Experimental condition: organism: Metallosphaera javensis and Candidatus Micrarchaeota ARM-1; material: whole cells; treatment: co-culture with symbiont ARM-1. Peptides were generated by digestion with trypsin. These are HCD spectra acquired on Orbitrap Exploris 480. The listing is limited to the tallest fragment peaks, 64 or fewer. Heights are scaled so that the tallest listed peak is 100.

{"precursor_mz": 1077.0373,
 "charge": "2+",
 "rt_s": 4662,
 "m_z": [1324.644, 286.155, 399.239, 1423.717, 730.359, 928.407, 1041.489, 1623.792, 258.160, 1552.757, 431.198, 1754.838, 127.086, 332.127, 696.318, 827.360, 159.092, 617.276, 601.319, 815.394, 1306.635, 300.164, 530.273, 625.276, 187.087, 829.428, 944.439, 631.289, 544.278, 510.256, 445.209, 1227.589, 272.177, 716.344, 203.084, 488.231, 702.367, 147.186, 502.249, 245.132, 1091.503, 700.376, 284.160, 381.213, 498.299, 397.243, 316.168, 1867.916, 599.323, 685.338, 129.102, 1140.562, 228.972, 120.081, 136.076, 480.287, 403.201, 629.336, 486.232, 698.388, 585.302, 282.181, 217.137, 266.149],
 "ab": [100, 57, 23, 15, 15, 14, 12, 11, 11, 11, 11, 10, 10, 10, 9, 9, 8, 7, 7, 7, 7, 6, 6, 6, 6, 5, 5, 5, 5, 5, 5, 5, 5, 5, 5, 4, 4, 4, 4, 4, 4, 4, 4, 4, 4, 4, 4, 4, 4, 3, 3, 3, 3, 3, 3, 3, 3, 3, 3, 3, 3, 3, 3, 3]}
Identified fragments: {"120.08": "Imm-F", "129.10": "y1-18", "159.09": "Imm-W", "203.08": "MA internal", "217.14": "IM-28 internal", "245.13": "IM internal", "258.16": "a2", "266.15": "VPS-18 internal", "284.16": "VPS internal", "286.16": "b2", "316.17": "IMA internal", "332.13": "MAE internal", "381.21": "y3", "397.24": "PSVI internal", "399.24": "b3", "431.20": "MAEV internal", "445.21": "IMAE internal", "502.25": "WIMA internal", "510.26": "y4", "601.32": "b5", "629.34": "PSVITM internal", "696.32": "y6", "702.37": "a6", "730.36": "b6", "827.36": "y7", "829.43": "b7", "928.41": "y8", "1041.49": "y9", "1140.56": "y10", "1227.59": "y11", "1306.64": "y12-18", "1324.64": "y12", "1423.72": "y13", "1552.76": "y14", "1623.79": "y15", "1754.84": "y16", "1867.92": "y17"}
Proposed sequence: VWIMAEVPSVITMADEFSK (prob. 99%)
Mods: none
Monoisotopic mass: 2152.0584 Da
Share of listed intensity explained: 77%
Neutral mass: 2152.060 Da
Residues whose order the peaks leave open: V1-W2, A14-D15, F17-K19